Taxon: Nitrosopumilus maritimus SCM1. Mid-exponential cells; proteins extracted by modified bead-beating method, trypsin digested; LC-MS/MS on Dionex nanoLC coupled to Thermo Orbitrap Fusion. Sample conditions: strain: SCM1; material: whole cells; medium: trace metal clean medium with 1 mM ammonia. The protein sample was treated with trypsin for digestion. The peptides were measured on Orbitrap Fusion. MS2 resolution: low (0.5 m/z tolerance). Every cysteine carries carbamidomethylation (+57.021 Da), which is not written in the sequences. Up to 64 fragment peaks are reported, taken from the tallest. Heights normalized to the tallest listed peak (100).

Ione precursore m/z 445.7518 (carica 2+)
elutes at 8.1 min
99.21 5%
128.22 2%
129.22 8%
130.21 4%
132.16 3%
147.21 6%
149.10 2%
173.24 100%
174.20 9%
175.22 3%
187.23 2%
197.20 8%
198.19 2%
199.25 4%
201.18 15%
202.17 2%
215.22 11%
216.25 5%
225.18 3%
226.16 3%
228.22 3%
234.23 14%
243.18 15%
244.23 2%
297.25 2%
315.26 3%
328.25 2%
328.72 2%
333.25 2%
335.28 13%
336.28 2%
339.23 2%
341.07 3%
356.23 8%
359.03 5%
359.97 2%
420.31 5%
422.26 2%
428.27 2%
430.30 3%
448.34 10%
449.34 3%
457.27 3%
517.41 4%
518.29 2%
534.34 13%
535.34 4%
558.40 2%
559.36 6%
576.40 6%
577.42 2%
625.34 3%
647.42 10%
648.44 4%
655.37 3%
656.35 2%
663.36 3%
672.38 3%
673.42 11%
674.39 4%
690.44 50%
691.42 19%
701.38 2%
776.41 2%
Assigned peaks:
mz,ion
129.22,y1-H2O
147.21,y1
173.24,a2
201.18,b2
234.23,y2
297.25,b3-H2O
315.26,b3
335.28,y3
430.30,y4-H2O
448.34,y4
449.34,y4 M+1
558.40,y5-H2O
559.36,y5-NH3
576.40,y5
577.42,y5 M+1
672.38,y6-H2O
673.42,y6-NH3
674.39,y6-NH3 M+1
690.44,y6
691.42,y6 M+1
Match: SLNQLTSK (prob. 99%)
Molecular formula: C37H67N11O14
Precursor error: +2.4 ppm
Share of listed intensity explained: 61%
Backbone bonds with an ion: 6 of 7
Protein: Uncharacterized protein (Nmar_0999, A9A3G3)
Location: 358-365
Order taken from the database: S1-L2